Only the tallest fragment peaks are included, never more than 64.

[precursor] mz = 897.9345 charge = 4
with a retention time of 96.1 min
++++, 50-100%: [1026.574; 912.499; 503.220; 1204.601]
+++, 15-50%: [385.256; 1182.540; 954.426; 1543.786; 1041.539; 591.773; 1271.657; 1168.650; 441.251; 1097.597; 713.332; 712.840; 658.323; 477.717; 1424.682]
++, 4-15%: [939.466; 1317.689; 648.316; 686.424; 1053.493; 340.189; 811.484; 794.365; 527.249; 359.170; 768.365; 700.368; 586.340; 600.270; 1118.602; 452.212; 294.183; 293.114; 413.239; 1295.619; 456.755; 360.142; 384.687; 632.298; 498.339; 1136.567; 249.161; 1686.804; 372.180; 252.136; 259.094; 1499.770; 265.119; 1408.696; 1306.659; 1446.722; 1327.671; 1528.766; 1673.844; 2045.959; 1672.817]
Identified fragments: internal EE at 259.094, internal EY-28 at 265.119, internal EY at 293.114, y2 at 294.183, internal PEI at 340.189, internal PNF at 359.170, internal TEE at 360.142, internal EIE at 372.180, b8(2+) at 384.687, y3 at 441.251, internal PPAAD at 452.212, y7(2+) at 456.755, b10(2+) at 477.717, b5 at 503.220, b11(2+) at 527.249, b12(2+) at 591.773, b6 at 600.270, internal PEIYE at 632.298, b13(2+) at 648.316, b14(2+) at 712.840, b8 at 768.365, b15(2+) at 794.365, y7 at 912.499, b10 at 954.426, y8 at 1041.539, b11 at 1053.493, b12 at 1182.540, y9 at 1204.601, b13 at 1295.619, y10 at 1317.689, b14 at 1424.682, y11 at 1446.722, y12 at 1543.786, y13 at 1672.817, b16 at 1686.804, b19 at 2045.959
Assignment: SRGSDPPAADVEIEYVTEEPEIYEPNFIFFK
Confidence: 0.99
Other possibilities: none
Mods: none; Formula: C165H238N36O54; Theoretical neutral mass: 3587.6984 Da; Explained intensity: 63%; Backbone bonds with an ion: 19 of 30; Protein: Splicing factor 3B subunit 2 (Sf3b2, Q3UJB0); Protein positions: 340-370; Taxon: Mus musculus; Precursor neutral mass: 3587.709 Da

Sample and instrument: Species sampled: Mus musculus. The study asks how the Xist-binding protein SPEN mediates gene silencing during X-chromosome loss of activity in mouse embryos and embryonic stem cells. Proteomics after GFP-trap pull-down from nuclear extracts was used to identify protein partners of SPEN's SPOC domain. Recorded for this sample: material: nuclear extract; extract: GFP-trap immunoprecipitate. The proteins had been digested by trypsin. Note that the data were acquired on Q Exactive HF-X with HCD fragmentation.